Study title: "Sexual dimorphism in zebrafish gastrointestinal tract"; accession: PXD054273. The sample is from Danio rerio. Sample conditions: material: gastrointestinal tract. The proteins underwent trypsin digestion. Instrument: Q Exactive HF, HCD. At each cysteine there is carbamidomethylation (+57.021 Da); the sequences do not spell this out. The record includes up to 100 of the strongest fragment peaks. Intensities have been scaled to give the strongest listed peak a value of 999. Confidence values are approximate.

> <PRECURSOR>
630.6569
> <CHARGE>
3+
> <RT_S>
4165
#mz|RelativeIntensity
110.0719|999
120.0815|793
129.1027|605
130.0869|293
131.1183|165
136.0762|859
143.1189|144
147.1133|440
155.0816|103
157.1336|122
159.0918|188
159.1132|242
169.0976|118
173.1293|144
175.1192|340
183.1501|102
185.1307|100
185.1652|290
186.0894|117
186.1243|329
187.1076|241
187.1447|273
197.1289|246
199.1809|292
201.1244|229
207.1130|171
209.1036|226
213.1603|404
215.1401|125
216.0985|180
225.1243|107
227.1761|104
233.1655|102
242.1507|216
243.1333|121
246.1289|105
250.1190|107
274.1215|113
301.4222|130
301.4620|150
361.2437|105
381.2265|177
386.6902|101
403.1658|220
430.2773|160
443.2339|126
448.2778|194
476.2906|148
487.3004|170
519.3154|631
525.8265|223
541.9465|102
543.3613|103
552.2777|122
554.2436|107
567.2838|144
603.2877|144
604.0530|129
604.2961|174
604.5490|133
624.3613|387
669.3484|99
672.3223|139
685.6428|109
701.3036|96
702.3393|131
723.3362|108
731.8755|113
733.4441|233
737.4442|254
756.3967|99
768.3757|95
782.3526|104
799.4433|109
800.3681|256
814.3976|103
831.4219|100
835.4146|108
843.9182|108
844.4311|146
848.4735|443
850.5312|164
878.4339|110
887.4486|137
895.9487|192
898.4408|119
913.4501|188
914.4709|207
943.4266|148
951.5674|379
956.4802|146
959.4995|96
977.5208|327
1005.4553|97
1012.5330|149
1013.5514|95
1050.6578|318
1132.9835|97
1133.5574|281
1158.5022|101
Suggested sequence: VSQNHSFLEDTLASTIK (0.99)
Elemental formula: C82H132N22O29
Intensity explained: 33%
Bond coverage: 10 of 16
Protein match: Glutathione synthetase (gss, Q5XJT8)
Protein positions: 79-95
Organism: Danio rerio
Fragment annotation: [(110.07, "imm H"), (120.08, "imm F"), (129.10, "y1-H2O"), (130.09, "y1-NH3"), (147.11, "y1"), (159.11, "a2"), (169.10, "b2-H2O"), (187.11, "b2"), (361.24, "y3"), (448.28, "y4"), (519.32, "y5"), (733.44, "y7"), (782.35, "b7-H2O"), (800.37, "b7"), (843.92, "y15-NH3²⁺"), (848.47, "y8"), (895.95, "y16²⁺"), (913.45, "b8"), (959.50, "y9-H2O"), (977.52, "y9")]